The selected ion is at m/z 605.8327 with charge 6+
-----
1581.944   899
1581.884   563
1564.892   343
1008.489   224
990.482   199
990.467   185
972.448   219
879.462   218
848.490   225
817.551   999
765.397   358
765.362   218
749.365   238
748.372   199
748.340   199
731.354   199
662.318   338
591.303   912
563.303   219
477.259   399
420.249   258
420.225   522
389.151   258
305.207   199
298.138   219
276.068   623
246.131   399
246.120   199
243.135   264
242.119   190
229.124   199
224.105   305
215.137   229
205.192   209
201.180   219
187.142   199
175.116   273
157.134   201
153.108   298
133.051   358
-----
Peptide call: (+304.21)-DGNASGTTLLEALDC(+57.02)ILPPTRPTDK(+304.21)PLR
Conf.: 0.90
Other candidates: none in contention
Modified residues: an iTRAQ 8-plex tag on the N-terminus, carbamidomethylation on C15 and an iTRAQ 8-plex tag on K25
Chemical formula: C143[13C]14H265N43[15N]2O50S
Precursor mass error: -5.0 ppm
Share of listed intensity explained: 40%
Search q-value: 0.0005
Protein match: Elongation factor 1-alpha 1 (EEF1A1, Q66RN5)
Position in protein: 220-247
Order not fixed by the main ion series: D1-G2, A4-S5, G6-T8, L9-L17, P18-D24, K25-L27
Peaks accounted for: y4 = 817.551 | b3 = 591.303 | y11 = 1581.944 | b2 = 477.259 | y11-NH3 = 1564.892 | y1 = 175.116 | internal LDC(+57.02) = 389.151 | b5 = 749.365 | b8 = 1008.489 | a3 = 563.303 | b5-H2O = 731.354 | b8-H2O = 990.482

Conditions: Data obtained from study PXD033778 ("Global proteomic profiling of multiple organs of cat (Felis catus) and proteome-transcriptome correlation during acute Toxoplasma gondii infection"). Biological source: Felis catus. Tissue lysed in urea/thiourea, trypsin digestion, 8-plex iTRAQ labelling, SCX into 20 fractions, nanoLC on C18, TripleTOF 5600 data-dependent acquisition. Experimental condition: time: 7 days post-infection. Enzymatic digestion was performed using trypsin. Source instrument: TripleTOF 5600.